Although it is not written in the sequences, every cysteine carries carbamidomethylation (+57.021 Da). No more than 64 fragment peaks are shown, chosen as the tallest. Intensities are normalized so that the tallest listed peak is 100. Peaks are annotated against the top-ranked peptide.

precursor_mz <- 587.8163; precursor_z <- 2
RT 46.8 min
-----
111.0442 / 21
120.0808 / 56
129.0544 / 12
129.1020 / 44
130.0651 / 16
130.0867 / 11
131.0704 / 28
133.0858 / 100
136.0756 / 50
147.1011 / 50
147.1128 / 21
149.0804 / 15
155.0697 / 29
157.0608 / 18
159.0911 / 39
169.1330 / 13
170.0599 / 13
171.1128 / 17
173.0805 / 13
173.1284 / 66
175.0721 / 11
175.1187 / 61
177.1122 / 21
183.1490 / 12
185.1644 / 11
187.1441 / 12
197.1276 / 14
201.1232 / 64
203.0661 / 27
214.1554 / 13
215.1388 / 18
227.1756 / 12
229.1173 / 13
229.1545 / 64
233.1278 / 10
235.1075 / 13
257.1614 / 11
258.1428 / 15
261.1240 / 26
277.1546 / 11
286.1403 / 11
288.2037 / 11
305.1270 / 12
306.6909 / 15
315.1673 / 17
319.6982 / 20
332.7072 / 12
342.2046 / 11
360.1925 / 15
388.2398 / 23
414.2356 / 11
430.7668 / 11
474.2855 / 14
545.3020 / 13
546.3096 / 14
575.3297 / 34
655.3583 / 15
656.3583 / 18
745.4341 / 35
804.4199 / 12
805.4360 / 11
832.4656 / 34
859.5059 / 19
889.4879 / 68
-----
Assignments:
  175.1187 y(1) +R
  288.2037 y(2) +L
  474.2855 y(3) +W
  575.3297 y(4) +T
  745.4341 y(6) +GL
  832.4656 y(7) +S
  889.4879 y(8) +G
  286.1403 b(3) +GDL
  258.1428 a(3)
  315.1673 internal LGSG
  159.0911 imm(W)
First choice: GDLGSGLTWLR
Confidence in the match: confident
Mods: none; Mass error: +3.3 ppm; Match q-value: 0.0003; Residues the ladder does not order: G1-L3, G6-L7

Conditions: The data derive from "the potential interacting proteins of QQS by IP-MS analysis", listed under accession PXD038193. The biological material was derived from Arabidopsis thaliana. Conditions of this sample: material: anthers; time: flower stage 12-15; genotype: QQS overexpression (35S:QQS-GFP); extract: anti-GFP immunoprecipitation. Protein cleavage by trypsin. Mass spectrometer: LTQ. Fragmentation method: HCD.